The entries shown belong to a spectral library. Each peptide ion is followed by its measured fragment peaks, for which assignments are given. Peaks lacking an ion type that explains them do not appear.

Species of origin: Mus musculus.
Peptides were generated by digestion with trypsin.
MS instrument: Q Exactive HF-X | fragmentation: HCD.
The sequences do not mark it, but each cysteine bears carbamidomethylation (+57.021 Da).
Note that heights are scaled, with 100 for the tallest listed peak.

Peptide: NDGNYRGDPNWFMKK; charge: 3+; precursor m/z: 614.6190
104.0533	100	immonium M
120.0812	19	immonium F
129.1024	53	y_1-H2O
130.0863	16	y_1-NH3
136.0759	25	immonium Y
147.1130	33	y_1
159.0918	43	immonium W
202.0827	16	a_2
230.0775	20	b_2
275.2082	10	y_2
406.2493	8	y_3
475.7500	44	y_7^2+
553.3169	15	y_4
608.9424	11	precursor-NH3^3+
739.3975	11	y_5
778.3797	8	y_12^2+
806.8892	46	y_13^2+
853.4334	8	y_6
864.4025	23	y_14^2+
875.3294	13	b_8-NH3
892.3531	15	b_8
950.4889	15	y_7
Assignment confidence: secure, 99%

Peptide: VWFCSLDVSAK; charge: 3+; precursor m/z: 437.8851
120.0812	100	immonium F
129.1025	37	y_1-H2O
130.0867	12	y_1-NH3
133.0433	34	immonium C(cam)
147.1130	21	y_1
159.0919	20	immonium W
201.1241	5	y_2-NH3
361.1536	6	int CSL
431.2094	4	y_8-H2O^2+
431.7072	6	y_8-NH3^2+
440.2162	28	y_8^2+
501.2645	3	y_5-H2O
513.7508	36	y_9^2+
519.2769	9	y_5
701.3848	4	y_7-H2O
719.3944	55	y_7
861.4199	7	y_8-H2O
862.4057	9	y_8-NH3
879.4253	88	y_8
1026.4943	23	y_9
Assignment confidence: probable, 95%

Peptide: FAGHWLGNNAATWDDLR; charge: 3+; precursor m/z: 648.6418
110.0716	11	immonium H
120.0812	88	immonium F
159.0919	30	immonium W
175.1193	18	y_1
191.1180	12	a_2
219.1131	9	b_2
288.2033	83	y_2
344.1577	8	y_5-NH3^2+
381.1667	7	int GHW
385.2004	8	a_4
413.1957	10	b_4
474.2335	9	y_8^2+
490.7237	23	b_9-NH3^2+
518.2585	37	y_4
526.2416	12	b_10-NH3^2+
534.7556	23	b_10^2+
599.2715	17	b_5
704.3365	59	y_5
712.3535	22	b_6
769.3766	11	b_7
805.3848	100	y_6
858.4111	22	y_7-H2O
876.4222	89	y_7
883.4240	23	b_8
947.4582	13	y_8
997.4738	14	b_9
Assignment confidence: secure, 99%